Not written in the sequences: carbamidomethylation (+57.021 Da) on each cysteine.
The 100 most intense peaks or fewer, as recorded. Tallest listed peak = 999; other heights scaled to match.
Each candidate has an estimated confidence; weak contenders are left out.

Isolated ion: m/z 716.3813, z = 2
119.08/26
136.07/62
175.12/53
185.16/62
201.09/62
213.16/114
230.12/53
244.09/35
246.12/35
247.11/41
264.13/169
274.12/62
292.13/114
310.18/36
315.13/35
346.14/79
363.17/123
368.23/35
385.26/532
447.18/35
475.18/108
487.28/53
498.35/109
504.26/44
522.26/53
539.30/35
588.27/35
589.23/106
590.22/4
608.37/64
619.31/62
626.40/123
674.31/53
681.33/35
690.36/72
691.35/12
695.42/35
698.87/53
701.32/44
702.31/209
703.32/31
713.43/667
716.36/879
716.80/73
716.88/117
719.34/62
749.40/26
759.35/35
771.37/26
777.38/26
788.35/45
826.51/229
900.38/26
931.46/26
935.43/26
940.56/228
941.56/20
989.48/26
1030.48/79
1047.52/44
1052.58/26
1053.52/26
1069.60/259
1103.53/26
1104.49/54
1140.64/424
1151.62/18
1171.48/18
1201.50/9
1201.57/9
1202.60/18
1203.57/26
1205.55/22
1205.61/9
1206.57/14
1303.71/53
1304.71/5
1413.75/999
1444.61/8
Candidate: QYAENISQLPLR 99%
Chemical formula: C63H102N18O20
Calculated mass: 1430.7518 Da
Share of listed intensity explained: 54%
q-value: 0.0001
Order not fixed by the main ion series: P10-L11
Fragment assignments: 136.07 -> imm. Y, 175.12 -> y1, 201.09 -> int. AE, 264.13 -> a2, 274.12 -> b2-H2O, 292.13 -> b2, 315.13 -> int. AEN, 346.14 -> b3-NH3, 363.17 -> b3, 368.23 -> y3-NH3, 385.26 -> y3, 475.18 -> b4-NH3, 498.35 -> y4, 589.23 -> b5-NH3, 626.40 -> y5, 695.42 -> y6-H2O, 701.32 -> b6-H2O, 702.31 -> b6-NH3, 713.43 -> y6, 719.34 -> b6, 788.35 -> b7-H2O, 826.51 -> y7, 940.56 -> y8, 941.56 -> y8 13C, 1030.48 -> b9-NH3, 1047.52 -> b9, 1052.58 -> y9-NH3, 1069.60 -> y9, 1140.64 -> y10, 1303.71 -> y11, 1304.71 -> y11 13C

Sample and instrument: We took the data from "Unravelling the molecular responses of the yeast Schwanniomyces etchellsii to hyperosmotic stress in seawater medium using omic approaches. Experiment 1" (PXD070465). The sample: organism: Schwanniomyces etchellsii; strain: CECT 11406; material: yeast cells. Proteins were digested with trypsin. Data acquired on TripleTOF 6600+.